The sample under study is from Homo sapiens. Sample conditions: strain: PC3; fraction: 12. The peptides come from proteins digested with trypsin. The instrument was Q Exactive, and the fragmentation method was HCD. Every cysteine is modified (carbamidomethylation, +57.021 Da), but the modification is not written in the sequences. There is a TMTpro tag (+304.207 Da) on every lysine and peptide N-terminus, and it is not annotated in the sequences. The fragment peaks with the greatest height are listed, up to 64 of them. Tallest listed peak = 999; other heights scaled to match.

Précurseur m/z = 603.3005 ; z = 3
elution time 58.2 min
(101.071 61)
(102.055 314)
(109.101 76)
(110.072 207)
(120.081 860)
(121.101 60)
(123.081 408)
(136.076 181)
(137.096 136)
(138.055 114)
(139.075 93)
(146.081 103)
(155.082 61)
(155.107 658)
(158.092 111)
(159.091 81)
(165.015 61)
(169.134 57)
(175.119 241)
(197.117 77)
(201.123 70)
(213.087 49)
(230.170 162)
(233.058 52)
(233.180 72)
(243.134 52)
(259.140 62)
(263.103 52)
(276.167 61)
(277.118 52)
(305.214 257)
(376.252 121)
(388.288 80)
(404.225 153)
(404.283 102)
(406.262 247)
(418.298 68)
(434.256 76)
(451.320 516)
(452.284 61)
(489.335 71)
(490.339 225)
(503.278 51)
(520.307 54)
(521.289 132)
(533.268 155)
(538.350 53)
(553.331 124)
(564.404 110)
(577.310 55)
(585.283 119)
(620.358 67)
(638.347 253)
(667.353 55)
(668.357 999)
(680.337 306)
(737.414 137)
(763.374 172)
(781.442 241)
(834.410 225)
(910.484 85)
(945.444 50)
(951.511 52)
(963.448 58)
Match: TFDLEAM[Oxidation]FEQTR
Assignment confidence: 99%
Modifications: oxidation on M7
Calculated monoisotopic mass: 1806.8783 Da
Precursor error: +0.8 ppm
Intensity explained: 47%
Cleavages seen: 10 of 11
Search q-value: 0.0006
Taxon: Homo sapiens
Neutral mass: 1806.880 Da
Order taken from the database: A6-M7
Ions assigned:
101.071 → imm(Q)
102.055 → imm(E)
120.081 → imm(F)
158.092 → y1-NH3
175.119 → y1
259.140 → y2-NH3
276.167 → y2
305.214 → whole tag
404.225 → y3
406.262 → b1
533.268 → y4
553.331 → b2
668.357 → b3
680.337 → y5
763.374 → y6-CH4SO
781.442 → b4
834.410 → y7-CH4SO
910.484 → b5
963.448 → y8-CH4SO